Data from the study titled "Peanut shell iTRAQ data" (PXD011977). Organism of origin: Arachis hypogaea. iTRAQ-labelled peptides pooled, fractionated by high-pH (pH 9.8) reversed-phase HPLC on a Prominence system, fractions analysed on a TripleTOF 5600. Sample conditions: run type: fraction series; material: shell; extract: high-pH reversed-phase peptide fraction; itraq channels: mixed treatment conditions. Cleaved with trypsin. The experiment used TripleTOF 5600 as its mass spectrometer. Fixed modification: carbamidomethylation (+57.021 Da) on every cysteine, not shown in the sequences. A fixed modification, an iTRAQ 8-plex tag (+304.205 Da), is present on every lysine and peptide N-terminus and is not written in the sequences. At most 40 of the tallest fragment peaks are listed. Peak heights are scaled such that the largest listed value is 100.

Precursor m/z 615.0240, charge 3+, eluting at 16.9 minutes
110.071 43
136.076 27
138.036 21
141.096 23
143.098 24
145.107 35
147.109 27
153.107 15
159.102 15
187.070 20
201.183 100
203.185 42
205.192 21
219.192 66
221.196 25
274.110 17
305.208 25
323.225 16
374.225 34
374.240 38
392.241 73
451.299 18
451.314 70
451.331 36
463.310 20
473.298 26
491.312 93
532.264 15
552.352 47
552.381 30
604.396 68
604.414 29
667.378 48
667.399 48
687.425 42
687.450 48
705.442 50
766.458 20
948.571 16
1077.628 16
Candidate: SVLTVSGEVDTK
Est. probability: 99%
Formula: C66[13C]14H139N19[15N]2O27
Precursor mass error: -3.1 ppm
Matched intensity: 37%
Cleavages seen: 8 of 11
Residues the ladder does not order: V5-G7, D10-T11
Fragment annotation:
392.241 → b_1+
451.314 → y_1+
463.310 → a_2+
473.298 → b_2-H2O+
491.312 → b_2+
604.396 → b_3+
667.399 → y_3+
687.425 → b_4-H2O+
705.442 → b_4+
766.458 → y_4+
948.571 → b_7+
1077.628 → b_8+